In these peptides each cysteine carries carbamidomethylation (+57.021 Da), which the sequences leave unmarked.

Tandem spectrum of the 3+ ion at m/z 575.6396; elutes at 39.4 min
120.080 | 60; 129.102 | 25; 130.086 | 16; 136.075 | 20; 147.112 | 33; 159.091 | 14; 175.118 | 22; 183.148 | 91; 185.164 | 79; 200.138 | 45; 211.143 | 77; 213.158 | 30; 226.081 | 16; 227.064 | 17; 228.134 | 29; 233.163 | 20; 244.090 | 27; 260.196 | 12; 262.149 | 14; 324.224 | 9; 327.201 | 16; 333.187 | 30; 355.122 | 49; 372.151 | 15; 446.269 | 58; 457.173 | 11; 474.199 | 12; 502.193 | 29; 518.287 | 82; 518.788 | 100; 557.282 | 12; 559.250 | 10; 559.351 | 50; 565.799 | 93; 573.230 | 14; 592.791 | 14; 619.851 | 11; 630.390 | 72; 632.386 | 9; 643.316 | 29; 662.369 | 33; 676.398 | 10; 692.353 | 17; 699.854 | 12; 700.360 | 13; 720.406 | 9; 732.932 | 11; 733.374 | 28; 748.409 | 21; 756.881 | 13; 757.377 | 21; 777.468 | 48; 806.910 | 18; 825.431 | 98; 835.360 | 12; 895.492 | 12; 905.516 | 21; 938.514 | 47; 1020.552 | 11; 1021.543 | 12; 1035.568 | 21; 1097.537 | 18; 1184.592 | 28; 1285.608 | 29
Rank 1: VLNLTSSDFSDSIAKK (0.99)
PTMs: none | Monoisotopic mass: 1723.8992 Da | Matched intensity: 24% | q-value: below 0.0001 | Protein match: Probable dynactin subunit 2 (dnc-2, Q09248) | Species: Caenorhabditis elegans | Neutral mass: 1723.897 Da | Residues whose order the peaks leave open: V1-L2, S7-D8, S10-K15
Labelled peaks: 120.080 (immonium F), 129.102 (y1-H2O), 130.086 (y1-NH3), 147.112 (y1), 185.164 (a2), 213.158 (b2), 327.201 (b3), 592.791 (y11^2), 643.316 (y12^2), 699.854 (y13^2), 700.360 (y13^2 iso1), 748.409 (y7), 756.881 (y14^2), 757.377 (y14^2 iso1), 895.492 (y8), 1097.537 (y10), 1184.592 (y11), 1285.608 (y12)

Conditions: The sample was sourced from Caenorhabditis elegans. Conditions of this sample: material: embryos; treatment: heat stress (26 °C); extract: GFP-Trap immunoprecipitation. Protein digestion was performed with trypsin. Run on Orbitrap Exploris 480, fragmented with HCD.